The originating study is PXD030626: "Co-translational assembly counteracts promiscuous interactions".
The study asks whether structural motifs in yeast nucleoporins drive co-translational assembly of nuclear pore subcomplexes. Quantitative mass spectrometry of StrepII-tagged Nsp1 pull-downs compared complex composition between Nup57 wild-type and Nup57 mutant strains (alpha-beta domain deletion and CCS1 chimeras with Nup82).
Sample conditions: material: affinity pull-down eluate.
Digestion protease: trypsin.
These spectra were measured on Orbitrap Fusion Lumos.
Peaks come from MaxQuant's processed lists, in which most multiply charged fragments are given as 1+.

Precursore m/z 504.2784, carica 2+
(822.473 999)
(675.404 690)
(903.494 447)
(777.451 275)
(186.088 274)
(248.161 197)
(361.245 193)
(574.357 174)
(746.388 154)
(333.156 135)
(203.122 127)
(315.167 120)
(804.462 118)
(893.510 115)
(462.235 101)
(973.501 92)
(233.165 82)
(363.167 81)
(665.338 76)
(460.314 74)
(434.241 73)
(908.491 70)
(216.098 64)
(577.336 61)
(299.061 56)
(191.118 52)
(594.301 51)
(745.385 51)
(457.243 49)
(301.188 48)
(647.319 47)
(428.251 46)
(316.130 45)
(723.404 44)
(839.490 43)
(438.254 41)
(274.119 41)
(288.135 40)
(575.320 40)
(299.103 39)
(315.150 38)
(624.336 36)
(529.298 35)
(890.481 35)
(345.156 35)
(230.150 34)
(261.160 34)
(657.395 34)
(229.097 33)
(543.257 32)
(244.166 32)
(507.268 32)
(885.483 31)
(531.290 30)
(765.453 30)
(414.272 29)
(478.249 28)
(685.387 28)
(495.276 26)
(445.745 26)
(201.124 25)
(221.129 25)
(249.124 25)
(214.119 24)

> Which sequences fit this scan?
* NAFTNVLTK: 99%

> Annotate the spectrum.
186.088,b2
214.119,NV internal
216.098,TN internal
221.129,FT-CO internal
230.150,y2-H2O
248.161,y2
249.124,FT internal
315.150,b3-H2O
315.167,TNV internal
316.130,b3-NH3
333.156,b3
345.156,FTN-H2O internal
361.245,y3
363.167,FTN internal
428.251,TNVL internal
438.254,y8-H2O^2
460.314,y4
462.235,FTNV internal
495.276,precursor-H2O^2
574.357,y5
647.319,b6
657.395,y6-H2O
675.404,y6
804.462,y7-H2O
822.473,y7
893.510,y8

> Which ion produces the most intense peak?
The ion observed at m/z 822.473 is y7. It represents the last 7 residues (FTNVLTK), charge 1+.